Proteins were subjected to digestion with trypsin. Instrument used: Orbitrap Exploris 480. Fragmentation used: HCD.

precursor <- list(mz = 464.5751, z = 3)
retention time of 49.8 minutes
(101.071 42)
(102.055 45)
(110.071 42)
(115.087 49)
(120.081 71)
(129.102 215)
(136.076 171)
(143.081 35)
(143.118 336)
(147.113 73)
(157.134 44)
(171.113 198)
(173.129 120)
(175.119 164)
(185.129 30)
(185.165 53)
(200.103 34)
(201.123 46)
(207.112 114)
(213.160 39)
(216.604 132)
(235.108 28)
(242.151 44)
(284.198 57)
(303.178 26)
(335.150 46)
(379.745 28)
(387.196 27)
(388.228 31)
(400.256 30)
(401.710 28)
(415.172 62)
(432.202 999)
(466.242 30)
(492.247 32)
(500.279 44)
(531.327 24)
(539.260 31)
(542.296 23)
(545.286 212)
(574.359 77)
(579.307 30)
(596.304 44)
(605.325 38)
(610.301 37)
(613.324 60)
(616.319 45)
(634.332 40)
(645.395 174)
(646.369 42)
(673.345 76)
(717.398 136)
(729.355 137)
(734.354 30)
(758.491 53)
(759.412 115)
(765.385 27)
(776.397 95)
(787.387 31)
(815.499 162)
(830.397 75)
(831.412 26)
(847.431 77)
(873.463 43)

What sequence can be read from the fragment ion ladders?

Given a precursor m/z of 464.5751 and a charge of 3+, the neutral mass equals 1390.703 Da.

y ladder from the C-terminus, baseline water + proton = 19.018:
y1 175.119: +156.101 = R
y2 335.150: +160.031 = C(+57.02)
y3 432.202: +97.052 = P
y4 545.286: +113.084 = L/I
y5 616.319: +71.033 = A
y6 673.345: +57.026 = G
y7 787.387: +114.042 = N
Whole peptide (MH+) minus the last y ion: 604.32 = an open gap

The b ions, taken from the N-terminus, build up from a proton (1.007):
b2 235.108: +234.101 = a gap that may be A + Y, or F + S, or H + P (this step gives no order)
b4 492.247: +257.139 = a gap that may be E + K, or R + T (this step gives no order)
b5 605.325: +113.078 = L/I
b7 776.397: +171.072 = a gap that may be G + N (this step gives no order)
b8 847.431: +71.034 = A

Partial sequence: [234.101 Da][257.139 Da]LNGALPC(cam)R. Each L may be isoleucine.

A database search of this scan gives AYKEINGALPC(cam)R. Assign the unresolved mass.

AY weighs 234.100, for the gap of 234.101.
KE weighs 257.138, for the gap of 257.139.
Total: 1390.703 Da calculated, 1390.703 Da from the precursor.

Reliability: very strong, 99%
Explained peaks:
immonium E 102.055
immonium Y 136.076
internal AL-CO 157.134
y1 175.119
internal AL 185.129
a2 207.112
y3++ 216.604
b2 235.108
internal GAL 242.151
y2 335.150
y3-NH3 415.172
y3 432.202
b4 492.247
y4 545.286
y10++ 579.307
b5 605.325
y5 616.319
y6 673.345
b7 776.397
y7 787.387
b8-NH3 830.397
b8 847.431
Likely also present: LGLAADLKK/2 at m/z 464.79, with y1 147.113, b2 171.113, b3 284.198, y5 574.359, y6 645.395, y8 815.499